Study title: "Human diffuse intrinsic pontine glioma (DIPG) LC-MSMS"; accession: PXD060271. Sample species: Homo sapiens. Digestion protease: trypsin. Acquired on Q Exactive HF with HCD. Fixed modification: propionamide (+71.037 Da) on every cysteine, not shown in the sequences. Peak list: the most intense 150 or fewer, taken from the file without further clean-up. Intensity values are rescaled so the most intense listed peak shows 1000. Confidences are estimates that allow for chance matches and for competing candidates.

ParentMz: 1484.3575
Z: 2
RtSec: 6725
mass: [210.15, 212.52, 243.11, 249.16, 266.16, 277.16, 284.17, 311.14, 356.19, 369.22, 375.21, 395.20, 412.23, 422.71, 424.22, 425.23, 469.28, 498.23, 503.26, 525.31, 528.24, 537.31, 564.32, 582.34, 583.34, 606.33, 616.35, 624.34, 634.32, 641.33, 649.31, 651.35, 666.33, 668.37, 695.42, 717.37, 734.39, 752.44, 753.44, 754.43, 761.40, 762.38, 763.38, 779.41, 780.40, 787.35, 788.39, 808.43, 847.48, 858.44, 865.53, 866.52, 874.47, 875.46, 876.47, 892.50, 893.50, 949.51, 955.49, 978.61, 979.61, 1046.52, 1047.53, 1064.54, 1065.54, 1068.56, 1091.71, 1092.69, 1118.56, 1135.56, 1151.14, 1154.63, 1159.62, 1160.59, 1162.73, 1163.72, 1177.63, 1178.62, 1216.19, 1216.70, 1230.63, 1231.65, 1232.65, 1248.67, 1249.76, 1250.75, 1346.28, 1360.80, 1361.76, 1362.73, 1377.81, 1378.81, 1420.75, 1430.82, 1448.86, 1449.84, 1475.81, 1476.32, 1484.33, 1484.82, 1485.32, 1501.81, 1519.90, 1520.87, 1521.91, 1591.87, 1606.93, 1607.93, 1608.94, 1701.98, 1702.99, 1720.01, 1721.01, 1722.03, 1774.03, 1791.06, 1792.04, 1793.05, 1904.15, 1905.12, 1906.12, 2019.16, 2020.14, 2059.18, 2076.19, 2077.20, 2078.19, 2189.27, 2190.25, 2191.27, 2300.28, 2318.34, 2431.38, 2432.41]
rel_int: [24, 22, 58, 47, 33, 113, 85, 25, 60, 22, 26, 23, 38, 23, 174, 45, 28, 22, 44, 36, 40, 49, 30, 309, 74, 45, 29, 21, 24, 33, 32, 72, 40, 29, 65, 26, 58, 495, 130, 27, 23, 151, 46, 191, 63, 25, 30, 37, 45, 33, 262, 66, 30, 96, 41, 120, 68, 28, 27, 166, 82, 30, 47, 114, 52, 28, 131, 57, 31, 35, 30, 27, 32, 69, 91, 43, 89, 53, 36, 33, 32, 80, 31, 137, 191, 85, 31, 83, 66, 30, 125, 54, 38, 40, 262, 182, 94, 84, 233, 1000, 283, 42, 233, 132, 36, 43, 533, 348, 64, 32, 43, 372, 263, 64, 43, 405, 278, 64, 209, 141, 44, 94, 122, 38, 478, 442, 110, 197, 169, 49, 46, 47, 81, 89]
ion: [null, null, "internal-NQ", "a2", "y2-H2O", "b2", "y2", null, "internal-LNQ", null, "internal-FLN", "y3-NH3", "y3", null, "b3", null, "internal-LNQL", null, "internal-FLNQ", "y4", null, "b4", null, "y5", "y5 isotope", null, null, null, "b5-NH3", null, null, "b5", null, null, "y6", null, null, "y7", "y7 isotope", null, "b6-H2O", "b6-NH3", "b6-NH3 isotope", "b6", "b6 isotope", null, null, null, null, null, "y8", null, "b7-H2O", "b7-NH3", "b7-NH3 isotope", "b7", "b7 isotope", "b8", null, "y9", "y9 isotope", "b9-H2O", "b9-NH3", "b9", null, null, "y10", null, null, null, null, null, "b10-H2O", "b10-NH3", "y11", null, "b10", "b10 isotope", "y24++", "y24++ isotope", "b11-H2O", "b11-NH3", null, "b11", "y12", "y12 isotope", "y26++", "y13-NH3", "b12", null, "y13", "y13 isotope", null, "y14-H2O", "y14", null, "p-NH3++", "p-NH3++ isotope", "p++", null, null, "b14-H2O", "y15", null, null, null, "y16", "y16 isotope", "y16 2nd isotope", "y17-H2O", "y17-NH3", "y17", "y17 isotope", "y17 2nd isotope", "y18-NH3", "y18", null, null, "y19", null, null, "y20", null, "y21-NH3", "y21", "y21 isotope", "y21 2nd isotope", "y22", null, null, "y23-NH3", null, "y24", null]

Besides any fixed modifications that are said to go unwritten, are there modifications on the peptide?
Modifications to report: none.

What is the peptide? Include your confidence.
  IYFLNQLGDLALSAAQSALLLGIGLQHK (strong, 90%)